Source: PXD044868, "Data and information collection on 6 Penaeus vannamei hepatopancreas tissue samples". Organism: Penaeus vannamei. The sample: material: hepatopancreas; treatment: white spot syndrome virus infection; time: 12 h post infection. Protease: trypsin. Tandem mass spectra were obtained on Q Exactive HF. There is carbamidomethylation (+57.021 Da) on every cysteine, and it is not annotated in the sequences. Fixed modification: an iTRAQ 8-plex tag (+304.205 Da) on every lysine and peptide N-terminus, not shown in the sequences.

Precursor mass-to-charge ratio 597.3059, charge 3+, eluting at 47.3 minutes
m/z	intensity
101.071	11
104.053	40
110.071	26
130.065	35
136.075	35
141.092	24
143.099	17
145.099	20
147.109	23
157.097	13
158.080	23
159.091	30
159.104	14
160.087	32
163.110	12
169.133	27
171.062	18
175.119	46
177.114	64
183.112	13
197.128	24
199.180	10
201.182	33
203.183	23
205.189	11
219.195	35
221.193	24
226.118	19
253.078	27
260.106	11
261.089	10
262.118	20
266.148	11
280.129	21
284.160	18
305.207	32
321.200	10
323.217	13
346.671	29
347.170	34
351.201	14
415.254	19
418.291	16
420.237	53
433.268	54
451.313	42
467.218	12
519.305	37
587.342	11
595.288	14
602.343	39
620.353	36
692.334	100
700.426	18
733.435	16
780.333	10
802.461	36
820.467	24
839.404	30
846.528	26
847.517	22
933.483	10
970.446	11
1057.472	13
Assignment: DVTLSMFPQYER (very strong)
Calculated monoisotopic mass: 1788.9023 Da
Mass error: -3.6 ppm
Explained intensity: 36%
Bond coverage: 10 of 11
Protein: DNA replication licensing factor MCM2 (MCM2, A0A423TT33)
Protein's organism: Penaeus vannamei
Stretches of unproven order: Y10-E11
Marked peaks: immonium Q = 101.071, immonium M = 104.053, immonium Y = 136.075, y1 = 175.119, y5++ = 346.671, b1 = 420.237, y3 = 467.218, b2 = 519.305, y4 = 595.288, b3-H2O = 602.343, b3 = 620.353, y5 = 692.334, b4 = 733.435, b5-H2O = 802.461, b5 = 820.467, y6 = 839.404, y7 = 970.446, y8 = 1057.472